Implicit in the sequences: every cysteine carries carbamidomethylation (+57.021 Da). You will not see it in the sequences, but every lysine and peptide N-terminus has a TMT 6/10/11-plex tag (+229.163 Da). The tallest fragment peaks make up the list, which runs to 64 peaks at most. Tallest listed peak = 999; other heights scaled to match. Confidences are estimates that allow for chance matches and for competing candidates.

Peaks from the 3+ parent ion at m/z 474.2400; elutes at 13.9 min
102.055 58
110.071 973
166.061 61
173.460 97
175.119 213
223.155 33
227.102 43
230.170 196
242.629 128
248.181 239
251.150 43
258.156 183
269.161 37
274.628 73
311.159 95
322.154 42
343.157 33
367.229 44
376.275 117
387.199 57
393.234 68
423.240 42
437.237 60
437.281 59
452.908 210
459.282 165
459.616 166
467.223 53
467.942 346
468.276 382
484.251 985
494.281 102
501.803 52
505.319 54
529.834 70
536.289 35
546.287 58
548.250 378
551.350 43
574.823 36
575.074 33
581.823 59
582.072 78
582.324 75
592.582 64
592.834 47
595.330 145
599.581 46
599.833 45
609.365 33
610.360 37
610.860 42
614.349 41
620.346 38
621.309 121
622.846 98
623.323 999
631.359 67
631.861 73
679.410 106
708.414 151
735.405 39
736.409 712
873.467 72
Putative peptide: YTEIHPEM[+15.9949]R
Probability correct: 99%
Lower-ranked matches: -
Modified residues: oxidation on M8
Monoisotopic mass: 1419.7019 Da
Error: -2.6 ppm
Intensity explained: 66%
Neutral mass: 1419.698 Da
Matched peaks: b3 = 623.323, y4-CH4SO = 484.251, immonium H = 110.071, b4 = 736.409, y4 = 548.250, y1 = 175.119, parent-CH4SO 3+ = 452.908, intact tag = 230.170, y2-CH4SO = 258.156, a4 = 708.414, a3 = 595.330, y4-CH4SO 2+ = 242.629, y5-CH4SO = 621.309, b2 = 494.281, y5-CH4SO 2+ = 311.159, y4 2+ = 274.628, b5 = 873.467, b1 = 393.234, b5 2+ = 437.237, immonium E = 102.055, y3-CH4SO = 387.199, internal-IH = 251.150, internal-PE = 227.102, y2 = 322.154, y5 2+ = 343.157, internal-IH-CO = 223.155

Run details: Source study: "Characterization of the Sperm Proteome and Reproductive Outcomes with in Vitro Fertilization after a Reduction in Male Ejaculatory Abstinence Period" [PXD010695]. Taxonomy: Homo sapiens. Recorded for this sample: material: sperm from semen; clinical group: normal. Enzyme used for proteolysis: trypsin. Measured on Orbitrap Fusion (HCD).